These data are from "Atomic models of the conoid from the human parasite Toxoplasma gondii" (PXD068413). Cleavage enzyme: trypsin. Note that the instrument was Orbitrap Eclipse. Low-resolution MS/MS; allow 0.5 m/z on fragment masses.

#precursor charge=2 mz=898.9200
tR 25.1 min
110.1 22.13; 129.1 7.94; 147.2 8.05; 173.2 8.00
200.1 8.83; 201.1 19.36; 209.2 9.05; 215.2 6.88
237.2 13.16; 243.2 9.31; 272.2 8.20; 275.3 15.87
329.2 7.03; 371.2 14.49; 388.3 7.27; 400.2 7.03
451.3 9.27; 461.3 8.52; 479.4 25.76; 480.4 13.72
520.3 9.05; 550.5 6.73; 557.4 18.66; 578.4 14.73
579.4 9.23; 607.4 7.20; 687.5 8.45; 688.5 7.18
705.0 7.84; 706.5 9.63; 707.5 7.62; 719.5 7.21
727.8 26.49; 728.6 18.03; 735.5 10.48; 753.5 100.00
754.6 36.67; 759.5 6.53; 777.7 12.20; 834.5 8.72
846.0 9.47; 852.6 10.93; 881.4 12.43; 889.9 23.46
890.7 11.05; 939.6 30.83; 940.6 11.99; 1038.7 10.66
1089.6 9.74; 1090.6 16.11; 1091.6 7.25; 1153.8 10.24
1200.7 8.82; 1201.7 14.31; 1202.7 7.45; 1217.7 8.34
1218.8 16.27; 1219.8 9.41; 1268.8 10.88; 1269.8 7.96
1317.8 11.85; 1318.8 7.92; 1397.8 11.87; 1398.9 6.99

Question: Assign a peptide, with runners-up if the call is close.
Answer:
  AEAQEDDVSVPVGEHSK	99%

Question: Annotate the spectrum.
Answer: 147.2 = y(1) +K, 371.2 = y(3) +HS, 557.4 = y(5) +GE, 753.5 = y(7) +PV, 852.6 = y(8) +V, 939.6 = y(9) +S, 1038.7 = y(10) +V, 1153.8 = y(11) +D, 1268.8 = y(12) +D, 1397.8 = y(13) +E, 201.1 = b(2) +AE, 272.2 = b(3) +A, 400.2 = b(4) +Q, 759.5 = b(7) +EDD, 129.1 = y(1)-H2O, 735.5 = y(7)-H2O, 834.5 = y(8)-H2O, 173.2 = a(2), 889.9 = p-H2O++, 110.1 = H immonium, 754.6 = y(7) M+1, 940.6 = y(9) M+1, 1398.9 = y(13) M+1

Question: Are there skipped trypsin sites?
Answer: None present.

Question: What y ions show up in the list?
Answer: y1, y3, y5, y7, y8, y9, y10, y11, y12 and y13.